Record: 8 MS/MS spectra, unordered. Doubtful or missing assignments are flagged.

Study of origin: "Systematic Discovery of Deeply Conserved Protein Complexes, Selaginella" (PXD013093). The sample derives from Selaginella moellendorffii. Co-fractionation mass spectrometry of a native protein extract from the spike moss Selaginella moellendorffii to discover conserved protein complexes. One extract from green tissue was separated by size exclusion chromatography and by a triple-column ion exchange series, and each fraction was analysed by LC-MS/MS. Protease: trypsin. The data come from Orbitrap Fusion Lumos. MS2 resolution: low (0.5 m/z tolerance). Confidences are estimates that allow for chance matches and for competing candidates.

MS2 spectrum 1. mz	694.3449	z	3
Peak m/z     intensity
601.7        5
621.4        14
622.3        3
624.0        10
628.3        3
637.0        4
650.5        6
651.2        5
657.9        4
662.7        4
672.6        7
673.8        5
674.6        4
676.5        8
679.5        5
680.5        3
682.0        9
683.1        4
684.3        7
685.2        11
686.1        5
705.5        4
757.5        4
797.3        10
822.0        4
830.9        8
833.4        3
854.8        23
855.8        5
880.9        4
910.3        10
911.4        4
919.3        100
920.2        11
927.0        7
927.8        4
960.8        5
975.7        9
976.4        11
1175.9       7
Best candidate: MLEDGNLETIGVLDYDKR (0.60) / none of these (0.40)
Peak assignments:
919.3	y16^2
854.8	y15^2
797.3	y14^2
975.7	y17^2
637.0	b12^2

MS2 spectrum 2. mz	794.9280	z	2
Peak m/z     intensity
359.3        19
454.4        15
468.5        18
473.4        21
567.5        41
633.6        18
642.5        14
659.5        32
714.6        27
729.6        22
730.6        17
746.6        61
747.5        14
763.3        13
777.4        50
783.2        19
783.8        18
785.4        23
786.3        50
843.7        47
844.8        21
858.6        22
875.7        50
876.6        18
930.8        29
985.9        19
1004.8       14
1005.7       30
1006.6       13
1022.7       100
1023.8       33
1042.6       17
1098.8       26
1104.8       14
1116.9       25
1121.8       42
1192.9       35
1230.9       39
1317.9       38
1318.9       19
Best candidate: LAIVAVFESWNSPR (0.99)
Peak assignments:
1022.7	y8
746.6	y6
786.3	precursor-H2O^2
875.7	y7
843.7	b8
1121.8	y9
567.5	b6
1230.9	b11
1317.9	b12
1192.9	y10
1023.8	y8 M+1
659.5	y5
1005.7	y8-NH3
930.8	b9
714.6	b7
1098.8	b10-H2O
1116.9	b10
729.6	y6-NH3 or y13-H2O^2
858.6	y7-NH3
473.4	y4
844.8	b8 M+1
1318.9	b12 M+1
876.6	y7 M+1
468.5	b5
1004.8	y8-H2O
642.5	y5-NH3
747.5	y6 M+1
1104.8	y9-NH3
1006.6	y8-NH3 M+1

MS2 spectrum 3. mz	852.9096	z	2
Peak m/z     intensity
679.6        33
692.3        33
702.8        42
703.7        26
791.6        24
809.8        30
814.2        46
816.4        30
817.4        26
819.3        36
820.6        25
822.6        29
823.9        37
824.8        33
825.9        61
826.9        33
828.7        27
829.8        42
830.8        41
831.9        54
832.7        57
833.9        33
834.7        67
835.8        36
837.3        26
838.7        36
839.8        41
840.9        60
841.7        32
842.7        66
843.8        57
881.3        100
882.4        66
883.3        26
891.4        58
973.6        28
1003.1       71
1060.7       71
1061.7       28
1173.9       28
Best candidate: VVEGFLSMYTASDASK (0.90)
Peak assignments:
1060.7	y10
842.7	y8
679.6	y7
973.6	y9
1061.7	y10 M+1
1173.9	y11

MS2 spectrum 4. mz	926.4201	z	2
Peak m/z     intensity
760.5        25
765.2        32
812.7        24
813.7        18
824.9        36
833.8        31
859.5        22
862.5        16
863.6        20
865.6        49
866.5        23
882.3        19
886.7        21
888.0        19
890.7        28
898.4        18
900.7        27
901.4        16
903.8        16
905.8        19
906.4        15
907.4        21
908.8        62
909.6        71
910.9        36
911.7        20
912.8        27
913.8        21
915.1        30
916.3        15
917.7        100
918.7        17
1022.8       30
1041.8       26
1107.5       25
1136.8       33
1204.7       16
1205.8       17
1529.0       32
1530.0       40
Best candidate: EGHPVQYNDFGAFQDK (0.90)
Peak assignments:
917.7	precursor-H2O^2
1529.0	y13
765.2	y13^2
833.8	y14^2
1022.8	b9-H2O
1041.8	y9
812.7	y7
1204.7	y10

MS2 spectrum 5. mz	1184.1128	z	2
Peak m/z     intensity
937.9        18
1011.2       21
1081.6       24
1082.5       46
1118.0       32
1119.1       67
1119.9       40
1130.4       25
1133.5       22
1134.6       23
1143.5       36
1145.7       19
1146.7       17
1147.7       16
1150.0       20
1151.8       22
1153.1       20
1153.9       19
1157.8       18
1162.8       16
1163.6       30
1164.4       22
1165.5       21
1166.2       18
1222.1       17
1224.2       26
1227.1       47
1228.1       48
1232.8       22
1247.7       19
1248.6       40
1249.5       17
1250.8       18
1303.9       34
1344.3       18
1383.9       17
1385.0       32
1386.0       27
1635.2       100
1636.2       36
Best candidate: LVIEDYPYAADGLEIWSALTK (0.60) / none of these (0.40)
Peak assignments:
1635.2	y15
1636.2	y15 M+1
1303.9	y12
1118.0	y10
1232.8	y11
1250.8	b11

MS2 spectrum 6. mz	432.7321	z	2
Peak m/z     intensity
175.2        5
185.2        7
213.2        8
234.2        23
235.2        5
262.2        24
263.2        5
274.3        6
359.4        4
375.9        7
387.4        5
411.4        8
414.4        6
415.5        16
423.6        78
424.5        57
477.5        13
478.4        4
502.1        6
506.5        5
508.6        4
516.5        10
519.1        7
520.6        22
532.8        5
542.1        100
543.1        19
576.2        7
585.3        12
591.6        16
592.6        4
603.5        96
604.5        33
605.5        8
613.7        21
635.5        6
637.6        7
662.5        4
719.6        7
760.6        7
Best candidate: NFSELVR (0.99)
Peak assignments:
603.5	y5
423.6	precursor-H2O^2
604.5	y5 M+1
262.2	b2
234.2	a2
591.6	b5
516.5	y4
375.9	y6^2
274.3	y2
387.4	y3
175.2	y1
592.6	b5 M+1
662.5	a6

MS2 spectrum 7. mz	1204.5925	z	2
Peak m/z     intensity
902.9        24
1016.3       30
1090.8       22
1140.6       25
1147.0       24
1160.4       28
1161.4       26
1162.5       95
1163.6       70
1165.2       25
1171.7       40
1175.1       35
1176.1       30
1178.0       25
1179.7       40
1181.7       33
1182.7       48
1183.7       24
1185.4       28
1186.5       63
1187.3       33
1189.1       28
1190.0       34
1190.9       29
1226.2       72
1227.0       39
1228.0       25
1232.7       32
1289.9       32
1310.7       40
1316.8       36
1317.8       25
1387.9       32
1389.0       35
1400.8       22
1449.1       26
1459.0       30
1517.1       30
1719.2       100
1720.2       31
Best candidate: LAINDYPYAADGLEIWDAIER (0.90)
Peak assignments:
1719.2	y15
1316.8	y11
1389.0	y12 M+1
1387.9	y12
1720.2	y15 M+1
1459.0	y13
1317.8	y11 M+1
902.9	y7

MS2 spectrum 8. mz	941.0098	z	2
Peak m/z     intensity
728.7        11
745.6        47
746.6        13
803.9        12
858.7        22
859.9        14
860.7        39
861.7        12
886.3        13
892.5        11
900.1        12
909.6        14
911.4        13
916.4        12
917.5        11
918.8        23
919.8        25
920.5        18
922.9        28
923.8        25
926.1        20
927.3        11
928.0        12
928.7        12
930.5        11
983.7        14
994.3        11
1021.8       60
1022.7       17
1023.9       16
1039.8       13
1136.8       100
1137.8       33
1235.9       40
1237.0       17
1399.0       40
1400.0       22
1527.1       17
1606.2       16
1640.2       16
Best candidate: KLLQYVDYINQNIEK (0.99)
Peak assignments:
1136.8	y9
1021.8	y8
745.6	y6 or b6
1399.0	y11
1235.9	y10
860.7	b7
1137.8	y9 M+1
1400.0	y11 M+1
858.7	y7
1022.7	y8 M+1
1237.0	y10 M+1
1527.1	y12
1640.2	y13
1606.2	b13
859.9	y7 M+1
861.7	b7 M+1
803.9	b13^2
728.7	b6-NH3 or y6-NH3